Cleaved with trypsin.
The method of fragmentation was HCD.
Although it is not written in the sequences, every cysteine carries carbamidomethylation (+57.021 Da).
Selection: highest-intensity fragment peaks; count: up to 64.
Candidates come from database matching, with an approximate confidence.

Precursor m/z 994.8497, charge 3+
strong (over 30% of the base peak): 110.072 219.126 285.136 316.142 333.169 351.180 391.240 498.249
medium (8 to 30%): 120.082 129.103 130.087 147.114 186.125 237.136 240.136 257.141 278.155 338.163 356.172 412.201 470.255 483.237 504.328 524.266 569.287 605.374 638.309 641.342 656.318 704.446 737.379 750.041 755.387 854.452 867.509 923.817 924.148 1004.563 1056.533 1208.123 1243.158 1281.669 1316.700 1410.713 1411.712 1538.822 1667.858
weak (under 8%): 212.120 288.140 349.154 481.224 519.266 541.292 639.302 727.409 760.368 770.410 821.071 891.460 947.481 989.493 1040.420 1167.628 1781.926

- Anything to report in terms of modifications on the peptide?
  No.

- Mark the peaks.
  {"imm. H": 110.072, "imm. F": 120.082, "y1-H2O": 129.103, "y1-NH3": 130.087, "y1": 147.114, "a2": 186.125, "int. VH": 237.136, "int. HF-CO": 257.141, "y2": 278.155, "int. HF": 285.136, "b3-H2O": 333.169, "int. NSF": 349.154, "b3": 351.180, "int. HFA": 356.172, "y3": 391.240, "a4": 470.255, "b4-NH3": 481.224, "b4": 498.249, "y4": 504.328, "b10-H2O++": 519.266, "a5": 541.292, "b5": 569.287, "y5": 605.374, "b6-H2O": 638.309, "b6-NH3": 639.302, "y10++": 641.342, "b6": 656.318, "y6": 704.446, "b7-H2O": 737.379, "b7": 755.387, "b8": 854.452, "y7": 867.509, "y23+++": 923.817, "y23+++ isotope": 924.148, "y8": 1004.563, "y17-NH3++": 1056.533, "y9": 1167.628, "y21++": 1243.158, "y10": 1281.669, "y22++": 1316.700, "y11": 1410.713, "y11 isotope": 1411.712, "y12": 1538.822, "y13": 1667.858}

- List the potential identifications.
  NVHFASVVNSFIEKENYHYVTILMK
Reliability: 0.99